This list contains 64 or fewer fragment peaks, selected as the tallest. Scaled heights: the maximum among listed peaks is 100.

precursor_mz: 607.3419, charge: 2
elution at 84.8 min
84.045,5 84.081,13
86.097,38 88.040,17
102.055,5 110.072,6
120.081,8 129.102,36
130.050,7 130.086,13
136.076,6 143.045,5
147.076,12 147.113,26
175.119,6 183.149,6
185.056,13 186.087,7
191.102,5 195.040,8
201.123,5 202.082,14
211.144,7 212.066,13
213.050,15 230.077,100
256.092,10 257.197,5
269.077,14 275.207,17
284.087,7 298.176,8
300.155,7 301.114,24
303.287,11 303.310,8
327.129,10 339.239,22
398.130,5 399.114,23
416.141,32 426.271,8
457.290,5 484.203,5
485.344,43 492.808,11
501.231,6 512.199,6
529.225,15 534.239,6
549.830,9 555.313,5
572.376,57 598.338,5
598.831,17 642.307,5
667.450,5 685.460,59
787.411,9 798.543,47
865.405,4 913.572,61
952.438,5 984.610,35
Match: DNADLLSPLKK
Estimated confidence: near certain
Modified residues: none
Calculated monoisotopic mass: 1212.6714 Da
Error: -1.8 ppm
Share of listed intensity explained: 83%
Protein match: Histone-lysine N-methyltransferase SETD5 (Setd5, Q5XJV7)
Position in protein: 823-833
Neutral mass: 1212.669 Da
Order not fixed by the main ion series: P8-L9
Peaks accounted for:
b2	230.077
y8	913.572
y6	685.460
y5	572.376
y7	798.543
y4	485.344
imm L/I	86.097
y1-H2O	129.102
y9	984.610
b4	416.141
y1	147.113
b3	301.114
b4-NH3	399.114
internal-PLK	339.239
y2	275.207
p-NH3²⁺	598.831
a1	88.040
b2-NH3	213.050
b5	529.225
a2	202.082
b2-H2O	212.066
imm K-NH3	84.081
y1-NH3	130.086
y9²⁺	492.808
y10²⁺	549.830
internal-LSP	298.176
internal-SPLK	426.271
internal-NA	186.087
internal-PL	211.144
b3-NH3	284.087
internal-ADL	300.155
b5-NH3	512.199
a5	501.231
internal-PL-CO	183.149
y6-H2O	667.450
b4-H2O	398.130
internal-LS	201.123
y8²⁺	457.290
y2-H2O	257.197
p-H2O²⁺	598.338
b6	642.307

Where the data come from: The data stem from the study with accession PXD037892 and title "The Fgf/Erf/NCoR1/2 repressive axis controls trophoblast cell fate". Sample: Mus musculus. Sample details: strain: TSGFP trophoblast stem cell line; material: trophoblast stem cells; genotype: Tbl1x-3xFlag overexpression; treatment: PD0325901; dose: 3 µM; extract: anti-FLAG co-immunoprecipitation of nuclear extract, on-bead digest; method: Q Exactive HF. The enzyme used for digestion was trypsin. How were the ions fragmented? By HCD.